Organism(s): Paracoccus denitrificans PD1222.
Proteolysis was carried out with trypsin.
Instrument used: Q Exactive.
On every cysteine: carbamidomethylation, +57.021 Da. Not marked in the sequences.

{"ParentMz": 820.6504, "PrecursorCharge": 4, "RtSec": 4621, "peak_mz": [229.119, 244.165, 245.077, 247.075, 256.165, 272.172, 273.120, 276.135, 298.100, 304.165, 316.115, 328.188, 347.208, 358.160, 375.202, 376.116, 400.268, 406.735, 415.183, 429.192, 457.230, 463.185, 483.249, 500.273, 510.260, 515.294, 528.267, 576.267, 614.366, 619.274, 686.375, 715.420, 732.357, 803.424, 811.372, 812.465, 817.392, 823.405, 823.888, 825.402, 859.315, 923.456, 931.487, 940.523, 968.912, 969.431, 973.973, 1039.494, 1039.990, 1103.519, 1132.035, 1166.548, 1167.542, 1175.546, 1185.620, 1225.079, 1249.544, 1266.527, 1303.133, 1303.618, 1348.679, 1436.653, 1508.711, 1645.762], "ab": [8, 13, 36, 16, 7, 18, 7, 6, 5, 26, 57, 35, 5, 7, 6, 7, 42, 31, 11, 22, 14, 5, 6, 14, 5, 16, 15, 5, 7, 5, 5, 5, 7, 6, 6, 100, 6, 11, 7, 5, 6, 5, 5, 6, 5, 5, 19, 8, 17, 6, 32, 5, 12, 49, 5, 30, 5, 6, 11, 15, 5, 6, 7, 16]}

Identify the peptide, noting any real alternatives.
VLDEAFGVVSGQMTTVHCYTGSQPTVDKPR [0.99]

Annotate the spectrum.
y7 (812.465); internal DEA (316.115); y21 2+ (1175.546); y3 (400.268); internal DE (245.077); b3 (328.188); y20 2+ (1132.035); y7 2+ (406.735); y22 2+ (1225.079); internal FGV (304.165); y17 2+ (973.973); y2 (272.172); y18 2+ isotope (1039.990); y4 (515.294); y14 (1645.762); b5 (528.267); a5 (500.273); b4 (457.230); y24 2+ (1303.133); y18 2+ (1039.494); internal LD (229.119); internal LDE (358.160); internal SGQ (273.120); y13 (1508.711); b7 (732.357); internal GVV (256.165); y5 (614.366); internal AFG (276.135); y8 (940.523); internal AFGV (375.202); y19 2+ (1103.519); internal DEAF (463.185); y16 2+ (923.456); internal HC (298.100); b5-H2O (510.260); y12 (1348.679); y21-H2O 2+ (1166.548); y11 (1185.620)

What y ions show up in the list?
y2, y3, y4, y5, y7, y8, y11, y12, y13, y14, y16, y17, y18, y19, y20, y21, y22 and y24.

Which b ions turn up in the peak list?
b3, b4, b5 and b7.

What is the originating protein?
Glyceraldehyde-3-phosphate dehydrogenase, type I (Pden_1060, A1B0X5), residues 164 to 193.